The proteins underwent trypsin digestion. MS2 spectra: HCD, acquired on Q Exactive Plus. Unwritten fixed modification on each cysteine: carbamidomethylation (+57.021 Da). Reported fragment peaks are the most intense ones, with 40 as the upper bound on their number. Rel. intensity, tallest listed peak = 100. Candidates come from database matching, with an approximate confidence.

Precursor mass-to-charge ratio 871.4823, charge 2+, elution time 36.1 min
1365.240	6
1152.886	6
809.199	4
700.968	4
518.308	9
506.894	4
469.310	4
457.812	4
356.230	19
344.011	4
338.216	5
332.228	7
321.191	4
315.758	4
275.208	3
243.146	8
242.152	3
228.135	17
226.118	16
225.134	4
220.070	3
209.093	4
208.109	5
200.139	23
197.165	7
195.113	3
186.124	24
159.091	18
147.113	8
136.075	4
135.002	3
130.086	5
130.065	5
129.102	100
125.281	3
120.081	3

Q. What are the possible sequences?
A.
- KNIIQGLNDIDWGKK 99%

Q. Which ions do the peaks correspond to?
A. 147.11 = y_1 | 275.21 = y_2 | 332.23 = y_3 | 518.31 = y_4 | 243.15 = b_2 | 356.23 = b_3 | 469.31 = b_4 | 129.10 = y_1-18 | 130.09 = y_1-17 | 225.13 = b_2-18 | 226.12 = b_2-17 | 338.22 = b_3-18 | 159.09 = W immonium

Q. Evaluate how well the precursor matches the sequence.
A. The computed m/z is 871.4834; the error is therefore -1.3 ppm.